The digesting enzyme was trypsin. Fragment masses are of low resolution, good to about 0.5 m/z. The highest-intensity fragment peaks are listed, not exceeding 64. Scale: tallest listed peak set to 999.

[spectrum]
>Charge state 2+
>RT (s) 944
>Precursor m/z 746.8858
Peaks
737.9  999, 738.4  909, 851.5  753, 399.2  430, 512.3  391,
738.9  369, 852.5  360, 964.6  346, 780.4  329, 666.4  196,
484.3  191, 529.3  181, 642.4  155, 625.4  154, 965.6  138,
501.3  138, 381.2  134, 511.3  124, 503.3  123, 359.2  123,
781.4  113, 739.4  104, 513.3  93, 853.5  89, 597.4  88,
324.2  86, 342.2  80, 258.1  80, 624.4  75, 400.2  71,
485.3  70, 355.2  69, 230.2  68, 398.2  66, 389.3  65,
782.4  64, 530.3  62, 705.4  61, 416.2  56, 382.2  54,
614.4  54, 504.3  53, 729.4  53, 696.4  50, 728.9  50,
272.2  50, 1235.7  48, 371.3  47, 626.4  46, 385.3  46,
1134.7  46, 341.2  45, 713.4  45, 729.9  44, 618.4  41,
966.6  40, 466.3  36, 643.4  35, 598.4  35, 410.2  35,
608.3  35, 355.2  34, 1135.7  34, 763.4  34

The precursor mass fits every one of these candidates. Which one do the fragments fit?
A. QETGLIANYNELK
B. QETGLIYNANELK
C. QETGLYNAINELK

It's A: QETGLIANYNELK.

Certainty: 0.99
Fragment annotation: {"y3": 389.3, "y4": 503.3, "y5": 666.4, "y6": 780.4, "y7": 851.5, "y8": 964.6, "y10": 1134.7, "y11": 1235.7, "y11 2+": 618.4, "b2": 258.1, "b3": 359.2, "b4": 416.2, "b5": 529.3, "b6": 642.4, "b7": 713.4, "y3-H2O": 371.3, "y6-NH3": 763.4, "b3-H2O": 341.2, "b3-NH3": 342.2, "b4-H2O": 398.2, "b4-NH3": 399.2, "b5-H2O": 511.3, "b5-NH3": 512.3, "b6-H2O": 624.4, "b6-NH3": 625.4, "b7-NH3": 696.4, "a2": 230.2, "a5": 501.3, "a6": 614.4, "prec-H2O 2+": 737.9, "b4-NH3 13C": 400.2, "y4 13C": 504.3, "b5-NH3 13C": 513.3, "b5 13C": 530.3, "b6-NH3 13C": 626.4, "b6 13C": 643.4, "y6 13C": 781.4, "y7 13C": 852.5, "y8 13C": 965.6, "y10 13C": 1135.7}